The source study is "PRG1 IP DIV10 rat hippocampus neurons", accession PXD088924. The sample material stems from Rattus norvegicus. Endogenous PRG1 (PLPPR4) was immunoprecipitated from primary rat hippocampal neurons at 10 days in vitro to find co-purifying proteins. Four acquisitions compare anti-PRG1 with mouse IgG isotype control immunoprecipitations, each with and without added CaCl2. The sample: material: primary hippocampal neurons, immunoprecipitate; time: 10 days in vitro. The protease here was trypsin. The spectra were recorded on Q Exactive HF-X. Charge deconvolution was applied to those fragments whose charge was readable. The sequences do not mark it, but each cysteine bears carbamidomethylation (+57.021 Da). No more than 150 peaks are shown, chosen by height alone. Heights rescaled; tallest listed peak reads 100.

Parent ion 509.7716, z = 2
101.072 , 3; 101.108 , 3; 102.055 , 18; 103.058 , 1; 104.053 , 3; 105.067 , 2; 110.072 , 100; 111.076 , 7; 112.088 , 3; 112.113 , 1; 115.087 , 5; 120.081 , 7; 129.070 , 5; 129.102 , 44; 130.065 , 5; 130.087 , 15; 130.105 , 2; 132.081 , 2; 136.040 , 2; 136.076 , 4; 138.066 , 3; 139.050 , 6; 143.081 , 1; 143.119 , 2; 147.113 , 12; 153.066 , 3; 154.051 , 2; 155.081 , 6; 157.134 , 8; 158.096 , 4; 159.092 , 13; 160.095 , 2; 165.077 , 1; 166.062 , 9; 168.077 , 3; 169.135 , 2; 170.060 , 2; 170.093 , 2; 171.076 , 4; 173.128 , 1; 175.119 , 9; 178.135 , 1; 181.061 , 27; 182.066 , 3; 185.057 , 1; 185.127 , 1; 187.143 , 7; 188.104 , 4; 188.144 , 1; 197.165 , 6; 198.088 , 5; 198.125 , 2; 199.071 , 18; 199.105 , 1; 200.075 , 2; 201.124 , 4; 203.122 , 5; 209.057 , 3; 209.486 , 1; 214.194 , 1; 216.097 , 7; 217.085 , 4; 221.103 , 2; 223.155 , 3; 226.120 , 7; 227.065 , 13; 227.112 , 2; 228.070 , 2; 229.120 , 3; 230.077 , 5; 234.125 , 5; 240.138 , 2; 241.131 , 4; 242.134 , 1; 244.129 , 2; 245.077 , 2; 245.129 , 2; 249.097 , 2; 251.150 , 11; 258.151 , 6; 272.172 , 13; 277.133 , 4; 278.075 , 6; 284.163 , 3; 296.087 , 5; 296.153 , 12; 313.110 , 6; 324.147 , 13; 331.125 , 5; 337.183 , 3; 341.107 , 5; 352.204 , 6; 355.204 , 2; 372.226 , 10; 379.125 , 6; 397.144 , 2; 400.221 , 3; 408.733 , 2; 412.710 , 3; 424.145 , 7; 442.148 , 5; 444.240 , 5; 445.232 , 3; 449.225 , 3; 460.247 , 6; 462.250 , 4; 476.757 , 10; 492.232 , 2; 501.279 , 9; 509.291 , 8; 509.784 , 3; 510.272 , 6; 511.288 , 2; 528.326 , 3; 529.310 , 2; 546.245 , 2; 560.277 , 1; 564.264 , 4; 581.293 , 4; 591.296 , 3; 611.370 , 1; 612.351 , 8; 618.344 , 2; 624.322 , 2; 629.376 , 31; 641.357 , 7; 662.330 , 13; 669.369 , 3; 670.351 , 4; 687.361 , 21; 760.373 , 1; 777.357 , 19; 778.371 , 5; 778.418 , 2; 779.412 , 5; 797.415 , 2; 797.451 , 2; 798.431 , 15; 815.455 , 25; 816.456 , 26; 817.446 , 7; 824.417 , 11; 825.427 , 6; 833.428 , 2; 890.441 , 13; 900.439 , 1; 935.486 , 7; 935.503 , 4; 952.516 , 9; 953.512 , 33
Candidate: KIDAEMVGR - 90%
Modified residues: none
Organism: Rattus norvegicus
Residues whose order the peaks leave open: M6-G8
Peak assignments:
101.108 a1
102.055 E immonium
103.058 E immonium 13C
104.053 M immonium
112.088 R-NH3 immonium
175.119 y1
214.194 a2
296.153 y5(2+)
444.240 y4-H2O
462.250 y4
591.296 y5
662.330 y6
777.357 y7
890.441 y8